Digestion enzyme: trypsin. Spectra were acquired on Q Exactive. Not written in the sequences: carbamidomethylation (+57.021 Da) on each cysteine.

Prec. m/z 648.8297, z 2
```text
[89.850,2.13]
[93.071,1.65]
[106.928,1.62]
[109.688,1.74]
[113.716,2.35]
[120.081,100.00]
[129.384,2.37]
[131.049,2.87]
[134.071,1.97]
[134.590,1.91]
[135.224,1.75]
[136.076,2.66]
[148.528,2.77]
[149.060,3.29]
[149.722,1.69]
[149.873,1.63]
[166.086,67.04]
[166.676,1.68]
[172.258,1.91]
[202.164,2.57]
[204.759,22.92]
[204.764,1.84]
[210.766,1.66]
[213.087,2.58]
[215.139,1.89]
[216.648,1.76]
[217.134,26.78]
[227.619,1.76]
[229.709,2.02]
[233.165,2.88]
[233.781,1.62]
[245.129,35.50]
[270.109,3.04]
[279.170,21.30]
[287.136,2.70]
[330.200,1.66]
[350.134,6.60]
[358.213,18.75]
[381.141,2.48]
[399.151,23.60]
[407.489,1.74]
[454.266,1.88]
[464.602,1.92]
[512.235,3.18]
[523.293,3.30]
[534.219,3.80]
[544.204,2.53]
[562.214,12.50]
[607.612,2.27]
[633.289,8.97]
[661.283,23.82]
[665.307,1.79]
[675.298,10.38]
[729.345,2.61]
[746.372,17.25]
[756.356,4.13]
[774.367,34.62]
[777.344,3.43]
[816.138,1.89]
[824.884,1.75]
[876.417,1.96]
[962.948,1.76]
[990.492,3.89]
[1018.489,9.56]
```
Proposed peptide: LPDGEYVPFLF
Conf.: 99%
Lower-ranked matches: none
PTMs: none
Molecular formula: C65H89N11O17
Theoretical neutral mass: 1295.6438 Da
Explained intensity: 78%
Cleavages seen: 5 of 10
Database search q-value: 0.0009
Measured neutral mass: 1295.645 Da
Cleavage: one end was not made by the enzyme
Order not fixed by the main ion series: L1-E5, P8-F9
What each peak is:
```text
[89.850,2.13] none
[93.071,1.65] none
[106.928,1.62] none
[109.688,1.74] none
[113.716,2.35] none
[120.081,100.00] F immonium
[129.384,2.37] none
[131.049,2.87] none
[134.071,1.97] none
[134.590,1.91] none
[135.224,1.75] none
[136.076,2.66] Y immonium
[148.528,2.77] none
[149.060,3.29] none
[149.722,1.69] none
[149.873,1.63] none
[166.086,67.04] y1
[166.676,1.68] none
[172.258,1.91] none
[202.164,2.57] none
[204.759,22.92] none
[204.764,1.84] none
[210.766,1.66] none
[213.087,2.58] PD internal
[215.139,1.89] none
[216.648,1.76] none
[217.134,26.78] PF-CO internal
[227.619,1.76] none
[229.709,2.02] none
[233.165,2.88] none
[233.781,1.62] none
[245.129,35.50] PF internal
[270.109,3.04] PDG internal
[279.170,21.30] y2
[287.136,2.70] none
[330.200,1.66] none
[350.134,6.60] GEY internal
[358.213,18.75] PFL internal
[381.141,2.48] none
[399.151,23.60] PDGE internal
[407.489,1.74] none
[454.266,1.88] none
[464.602,1.92] none
[512.235,3.18] b5
[523.293,3.30] y4
[534.219,3.80] none
[544.204,2.53] none
[562.214,12.50] PDGEY internal
[607.612,2.27] none
[633.289,8.97] none
[661.283,23.82] PDGEYV internal
[665.307,1.79] none
[675.298,10.38] b6
[729.345,2.61] none
[746.372,17.25] a7
[756.356,4.13] b7-H2O
[774.367,34.62] b7
[777.344,3.43] none
[816.138,1.89] none
[824.884,1.75] none
[876.417,1.96] none
[962.948,1.76] none
[990.492,3.89] a9
[1018.489,9.56] b9
```